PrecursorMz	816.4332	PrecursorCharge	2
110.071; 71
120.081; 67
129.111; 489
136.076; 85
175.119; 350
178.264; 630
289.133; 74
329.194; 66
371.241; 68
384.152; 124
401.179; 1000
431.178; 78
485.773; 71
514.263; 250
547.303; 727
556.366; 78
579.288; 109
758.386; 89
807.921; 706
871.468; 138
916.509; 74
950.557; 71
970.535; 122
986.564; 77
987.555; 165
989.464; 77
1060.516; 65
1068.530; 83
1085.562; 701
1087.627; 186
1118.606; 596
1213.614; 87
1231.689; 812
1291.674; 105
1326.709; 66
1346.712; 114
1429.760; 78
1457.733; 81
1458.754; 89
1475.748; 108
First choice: REDIPFLVDQLMR, probability 99%
Formula: C72H118N20O21S; Monoisotopic mass: 1630.8501 Da; Precursor mass error: +1.1 ppm; Cleavages seen: 11 of 12; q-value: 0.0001; Species: Rhizobium etli; Observed mass: 1630.852 Da; Residues whose order the peaks leave open: P5-F6
Labelled peaks: 401.179 [b3], 1231.689 [y10], 547.303 [y4], 807.921 [parent-NH3²⁺], 1085.562 [b9], 1118.606 [y9], 175.119 [y1], 514.263 [b4], 871.468 [b7], 384.152 [b3-NH3], 970.535 [b8], 1346.712 [y11], 1475.748 [y12], 758.386 [b6], 1213.614 [b10], 1068.530 [b9-NH3], 1457.733 [b12], 1429.760 [a12], 289.133 [y2-NH3], 485.773 [b8²⁺], 120.081 [Imm-F], 1326.709 [b11]

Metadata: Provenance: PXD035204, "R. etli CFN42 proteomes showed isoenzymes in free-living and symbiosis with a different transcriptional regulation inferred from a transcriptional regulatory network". The sample was obtained from Rhizobium etli CFN 42. Digest: trypsin. Instrument used: LTQ. Fragmentation used: HCD.